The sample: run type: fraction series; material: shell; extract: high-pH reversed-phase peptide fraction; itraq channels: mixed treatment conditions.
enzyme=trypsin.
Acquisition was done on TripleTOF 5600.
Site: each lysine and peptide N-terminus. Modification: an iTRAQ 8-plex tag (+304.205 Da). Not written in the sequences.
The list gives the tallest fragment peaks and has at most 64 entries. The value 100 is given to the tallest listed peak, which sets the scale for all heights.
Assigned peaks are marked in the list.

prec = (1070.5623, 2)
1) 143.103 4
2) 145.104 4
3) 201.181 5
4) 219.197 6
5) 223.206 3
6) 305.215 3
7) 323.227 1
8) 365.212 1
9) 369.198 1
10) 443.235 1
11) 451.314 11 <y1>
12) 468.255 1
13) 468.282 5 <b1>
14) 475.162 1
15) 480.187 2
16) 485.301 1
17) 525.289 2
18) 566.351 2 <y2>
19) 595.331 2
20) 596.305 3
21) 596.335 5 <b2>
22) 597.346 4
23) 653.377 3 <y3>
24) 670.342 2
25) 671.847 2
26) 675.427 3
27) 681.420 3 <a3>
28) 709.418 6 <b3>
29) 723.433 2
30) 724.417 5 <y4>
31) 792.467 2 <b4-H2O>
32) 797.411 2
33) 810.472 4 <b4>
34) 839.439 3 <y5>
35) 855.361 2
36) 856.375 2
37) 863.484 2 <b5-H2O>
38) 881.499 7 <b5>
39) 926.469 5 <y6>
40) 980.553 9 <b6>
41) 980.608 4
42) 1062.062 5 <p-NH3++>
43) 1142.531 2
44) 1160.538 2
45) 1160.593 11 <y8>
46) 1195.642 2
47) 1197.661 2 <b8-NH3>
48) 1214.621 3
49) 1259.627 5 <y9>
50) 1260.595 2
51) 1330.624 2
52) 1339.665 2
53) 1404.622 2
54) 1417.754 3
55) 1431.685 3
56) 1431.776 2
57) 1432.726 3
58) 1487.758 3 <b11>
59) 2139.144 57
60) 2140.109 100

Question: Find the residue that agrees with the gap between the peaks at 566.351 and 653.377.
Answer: A difference of 87.026 is observed; it matches serine (S), residue mass 87.032.

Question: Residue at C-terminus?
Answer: Lysine (K)

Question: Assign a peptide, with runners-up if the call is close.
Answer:
1. YQITAVSFSDASDK (confidence 0.99)

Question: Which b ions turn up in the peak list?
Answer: b1, b2, b3, b4, b5, b6 and b11.

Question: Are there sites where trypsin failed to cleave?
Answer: There are none.

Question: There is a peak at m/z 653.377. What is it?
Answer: The ion at m/z 653.377 is y3, corresponding to the last 3 residues (SDK), charge 1+.

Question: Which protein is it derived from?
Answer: Uncharacterized protein (Ahy_A06g029105, A0A445CSB3), residues 183 to 196.